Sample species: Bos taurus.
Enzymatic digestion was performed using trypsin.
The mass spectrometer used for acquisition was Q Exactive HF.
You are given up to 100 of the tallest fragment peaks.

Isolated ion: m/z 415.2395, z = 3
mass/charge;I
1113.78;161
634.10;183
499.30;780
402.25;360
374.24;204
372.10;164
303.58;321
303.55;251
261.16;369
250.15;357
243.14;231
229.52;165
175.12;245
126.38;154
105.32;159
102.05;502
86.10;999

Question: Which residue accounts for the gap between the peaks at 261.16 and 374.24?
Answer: It works out to 113.08, which fits leucine or isoleucine (L/I) (residue mass 113.08).

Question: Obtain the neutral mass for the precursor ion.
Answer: Mass (neutral) 1242.697 Da, computed as (m/z − 1.00728) × 3.

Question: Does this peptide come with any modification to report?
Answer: No modification to report.

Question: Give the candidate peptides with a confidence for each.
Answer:
1) LFLELEPQVR [very high, 99%]

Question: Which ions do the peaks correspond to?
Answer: 86.10: imm(L/I), 102.05: imm(E), 175.12: y1, 243.14: int. LE, 250.15: y4^2, 261.16: b2, 374.24: b3, 402.25: y3, 499.30: y4

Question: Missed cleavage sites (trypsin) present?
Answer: No site was missed.

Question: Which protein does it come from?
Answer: COP9 signalosome complex subunit 1 (GPS1, A0AAA9S1F3), residues 537 to 546.